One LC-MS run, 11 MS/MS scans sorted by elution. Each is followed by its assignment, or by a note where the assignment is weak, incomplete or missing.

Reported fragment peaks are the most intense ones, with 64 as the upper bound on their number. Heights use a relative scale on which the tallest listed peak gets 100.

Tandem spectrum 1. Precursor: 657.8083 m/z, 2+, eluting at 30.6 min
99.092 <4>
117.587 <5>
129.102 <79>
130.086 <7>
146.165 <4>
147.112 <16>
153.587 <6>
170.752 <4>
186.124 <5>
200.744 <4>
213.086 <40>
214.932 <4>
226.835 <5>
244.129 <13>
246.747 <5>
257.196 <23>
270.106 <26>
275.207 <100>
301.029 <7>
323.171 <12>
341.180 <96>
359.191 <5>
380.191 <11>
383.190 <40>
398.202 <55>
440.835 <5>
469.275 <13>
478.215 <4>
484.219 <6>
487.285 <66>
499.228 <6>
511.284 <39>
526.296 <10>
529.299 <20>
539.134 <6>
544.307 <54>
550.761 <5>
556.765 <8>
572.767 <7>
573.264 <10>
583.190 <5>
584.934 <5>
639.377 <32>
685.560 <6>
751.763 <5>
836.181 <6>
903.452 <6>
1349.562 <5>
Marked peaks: none made
Call: no reliable match

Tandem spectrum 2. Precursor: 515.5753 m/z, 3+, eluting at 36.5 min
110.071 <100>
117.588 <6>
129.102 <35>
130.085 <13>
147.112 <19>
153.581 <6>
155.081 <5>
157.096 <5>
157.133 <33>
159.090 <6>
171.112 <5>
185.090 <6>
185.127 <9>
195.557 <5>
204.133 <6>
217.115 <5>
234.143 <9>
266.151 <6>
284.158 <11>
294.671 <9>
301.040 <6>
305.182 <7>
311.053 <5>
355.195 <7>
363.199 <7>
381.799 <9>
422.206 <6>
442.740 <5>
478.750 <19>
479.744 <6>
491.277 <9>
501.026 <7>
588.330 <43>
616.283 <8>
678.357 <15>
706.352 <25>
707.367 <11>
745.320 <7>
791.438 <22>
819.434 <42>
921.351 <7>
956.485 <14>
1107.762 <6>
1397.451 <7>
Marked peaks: 147.112 y1 +K, 234.143 y2 +S, 157.096 b3++ +KPS, 129.102 y1-H2O, 130.085 y1-NH3, 217.115 y2-NH3, 363.199 y3-H2O, 159.090 imm. W
Call: KPSWNVM[+15.9949]MSSFSK (less likely, 25%); else KPSWNVMM[+15.9949]SSFSK (less likely, 20%)

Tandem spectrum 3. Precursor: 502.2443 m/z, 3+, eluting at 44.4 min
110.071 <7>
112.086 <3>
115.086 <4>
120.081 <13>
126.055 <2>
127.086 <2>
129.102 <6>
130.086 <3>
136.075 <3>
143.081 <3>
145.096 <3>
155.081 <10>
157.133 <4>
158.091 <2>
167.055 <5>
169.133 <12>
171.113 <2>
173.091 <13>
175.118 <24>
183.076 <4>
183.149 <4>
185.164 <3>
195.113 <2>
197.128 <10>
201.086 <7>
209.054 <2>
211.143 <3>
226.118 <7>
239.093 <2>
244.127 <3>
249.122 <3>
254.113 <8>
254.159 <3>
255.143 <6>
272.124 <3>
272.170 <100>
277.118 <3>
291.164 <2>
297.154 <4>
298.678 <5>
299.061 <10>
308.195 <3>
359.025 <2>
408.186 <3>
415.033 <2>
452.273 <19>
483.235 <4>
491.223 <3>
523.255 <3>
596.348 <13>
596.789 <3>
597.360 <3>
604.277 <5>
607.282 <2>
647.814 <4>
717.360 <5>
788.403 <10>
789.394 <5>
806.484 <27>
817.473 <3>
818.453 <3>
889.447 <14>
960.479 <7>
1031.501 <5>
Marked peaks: none made
Call: no confident match

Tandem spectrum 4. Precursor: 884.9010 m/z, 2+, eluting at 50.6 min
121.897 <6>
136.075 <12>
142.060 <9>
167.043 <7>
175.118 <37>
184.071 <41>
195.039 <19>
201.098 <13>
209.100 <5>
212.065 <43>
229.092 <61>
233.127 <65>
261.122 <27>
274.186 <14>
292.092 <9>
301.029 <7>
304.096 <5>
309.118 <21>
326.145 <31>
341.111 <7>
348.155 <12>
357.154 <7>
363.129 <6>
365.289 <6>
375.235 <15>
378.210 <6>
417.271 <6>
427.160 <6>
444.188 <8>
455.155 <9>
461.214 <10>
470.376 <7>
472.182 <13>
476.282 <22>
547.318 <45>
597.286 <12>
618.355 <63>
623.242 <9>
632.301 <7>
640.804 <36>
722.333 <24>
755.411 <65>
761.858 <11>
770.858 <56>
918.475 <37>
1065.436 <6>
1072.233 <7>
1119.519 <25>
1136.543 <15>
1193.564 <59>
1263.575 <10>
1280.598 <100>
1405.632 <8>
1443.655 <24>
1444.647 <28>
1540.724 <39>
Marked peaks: none made
Call: unassigned

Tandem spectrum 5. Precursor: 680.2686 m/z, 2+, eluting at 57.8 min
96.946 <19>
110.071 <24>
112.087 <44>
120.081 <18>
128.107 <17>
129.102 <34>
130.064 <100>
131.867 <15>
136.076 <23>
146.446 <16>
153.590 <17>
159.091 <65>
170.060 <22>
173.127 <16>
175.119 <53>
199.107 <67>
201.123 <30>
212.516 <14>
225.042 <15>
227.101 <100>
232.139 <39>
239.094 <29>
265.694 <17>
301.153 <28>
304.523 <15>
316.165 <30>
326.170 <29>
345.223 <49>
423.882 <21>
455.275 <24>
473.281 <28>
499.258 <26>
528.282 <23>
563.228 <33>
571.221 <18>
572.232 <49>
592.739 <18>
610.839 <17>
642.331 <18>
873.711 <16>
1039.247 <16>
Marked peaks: none made
Call: no reliable match

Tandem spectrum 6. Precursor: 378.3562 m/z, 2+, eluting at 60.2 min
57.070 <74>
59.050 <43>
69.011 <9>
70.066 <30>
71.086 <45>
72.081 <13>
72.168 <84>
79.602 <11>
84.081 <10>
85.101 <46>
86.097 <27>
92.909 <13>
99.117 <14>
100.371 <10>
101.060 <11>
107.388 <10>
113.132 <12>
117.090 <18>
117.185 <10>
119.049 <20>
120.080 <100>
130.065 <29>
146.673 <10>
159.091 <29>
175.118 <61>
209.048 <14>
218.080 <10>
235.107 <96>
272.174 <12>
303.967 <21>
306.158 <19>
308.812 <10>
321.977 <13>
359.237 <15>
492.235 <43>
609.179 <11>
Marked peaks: none made
Call: none found

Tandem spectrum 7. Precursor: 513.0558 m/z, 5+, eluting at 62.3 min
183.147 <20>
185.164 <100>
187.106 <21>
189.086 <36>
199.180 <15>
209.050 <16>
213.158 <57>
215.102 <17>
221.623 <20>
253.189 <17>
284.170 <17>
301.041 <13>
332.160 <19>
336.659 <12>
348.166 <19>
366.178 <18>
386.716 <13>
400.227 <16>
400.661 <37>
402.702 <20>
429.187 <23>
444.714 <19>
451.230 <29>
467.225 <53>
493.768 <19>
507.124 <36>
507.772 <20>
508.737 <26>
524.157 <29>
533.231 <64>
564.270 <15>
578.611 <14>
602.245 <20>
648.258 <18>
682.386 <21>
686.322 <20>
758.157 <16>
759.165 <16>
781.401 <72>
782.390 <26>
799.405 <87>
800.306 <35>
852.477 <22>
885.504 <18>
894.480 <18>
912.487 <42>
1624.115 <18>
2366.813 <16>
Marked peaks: none made
Call: none found

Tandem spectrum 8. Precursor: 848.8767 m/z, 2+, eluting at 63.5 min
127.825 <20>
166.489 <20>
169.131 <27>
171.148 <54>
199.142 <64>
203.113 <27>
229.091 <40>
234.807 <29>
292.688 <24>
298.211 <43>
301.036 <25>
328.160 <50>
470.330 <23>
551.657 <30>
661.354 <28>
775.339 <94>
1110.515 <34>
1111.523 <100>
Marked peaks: none made
Call: not identified

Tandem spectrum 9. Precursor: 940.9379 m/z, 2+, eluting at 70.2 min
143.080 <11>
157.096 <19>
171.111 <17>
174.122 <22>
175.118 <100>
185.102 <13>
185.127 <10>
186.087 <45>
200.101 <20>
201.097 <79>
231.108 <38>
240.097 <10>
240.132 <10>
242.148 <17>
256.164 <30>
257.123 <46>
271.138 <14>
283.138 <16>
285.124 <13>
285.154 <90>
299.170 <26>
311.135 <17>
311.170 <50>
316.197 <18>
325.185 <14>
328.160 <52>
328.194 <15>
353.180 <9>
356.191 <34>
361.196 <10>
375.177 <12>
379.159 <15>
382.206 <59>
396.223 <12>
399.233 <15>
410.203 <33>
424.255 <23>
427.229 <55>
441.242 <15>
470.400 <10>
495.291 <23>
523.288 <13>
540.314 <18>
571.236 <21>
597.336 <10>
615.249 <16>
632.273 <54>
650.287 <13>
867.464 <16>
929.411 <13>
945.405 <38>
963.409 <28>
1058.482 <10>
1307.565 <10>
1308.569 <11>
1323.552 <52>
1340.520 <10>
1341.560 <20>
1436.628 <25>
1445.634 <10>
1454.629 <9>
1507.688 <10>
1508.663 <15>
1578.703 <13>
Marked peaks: none made
Call: no reliable match

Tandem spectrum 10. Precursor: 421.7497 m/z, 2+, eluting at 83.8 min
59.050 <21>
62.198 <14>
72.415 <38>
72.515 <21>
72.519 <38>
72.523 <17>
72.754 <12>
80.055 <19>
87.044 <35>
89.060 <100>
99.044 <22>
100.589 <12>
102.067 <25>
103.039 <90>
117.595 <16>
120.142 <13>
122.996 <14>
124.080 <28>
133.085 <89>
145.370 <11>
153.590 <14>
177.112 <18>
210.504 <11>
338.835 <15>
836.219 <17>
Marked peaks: none made
Call: unknown

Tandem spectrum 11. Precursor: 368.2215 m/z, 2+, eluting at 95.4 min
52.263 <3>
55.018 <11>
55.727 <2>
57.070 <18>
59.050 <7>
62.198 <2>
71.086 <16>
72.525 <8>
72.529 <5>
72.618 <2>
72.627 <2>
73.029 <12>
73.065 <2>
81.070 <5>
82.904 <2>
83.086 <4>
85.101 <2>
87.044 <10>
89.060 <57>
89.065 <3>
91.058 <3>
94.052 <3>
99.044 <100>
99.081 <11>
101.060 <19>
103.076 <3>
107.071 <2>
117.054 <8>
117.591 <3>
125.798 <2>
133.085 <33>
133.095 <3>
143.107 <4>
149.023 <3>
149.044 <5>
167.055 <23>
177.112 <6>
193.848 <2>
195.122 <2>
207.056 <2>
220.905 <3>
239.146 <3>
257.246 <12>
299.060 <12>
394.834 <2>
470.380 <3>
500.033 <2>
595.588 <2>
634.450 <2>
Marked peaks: none made
Call: unknown

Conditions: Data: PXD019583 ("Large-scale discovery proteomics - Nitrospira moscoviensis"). Species: Nitrospira moscoviensis. The sample: run type: fraction series; strain: M-1; genome: NZ_CP011801.1; material: cells; medium: NOB mineral salts medium with nitrite; setting: membrane bioreactor, steady state; extract: soluble protein fraction, high pH reversed-phase fractionated; fraction: high pH fraction 5. Digestion protease: trypsin. The instrument used was Q Exactive.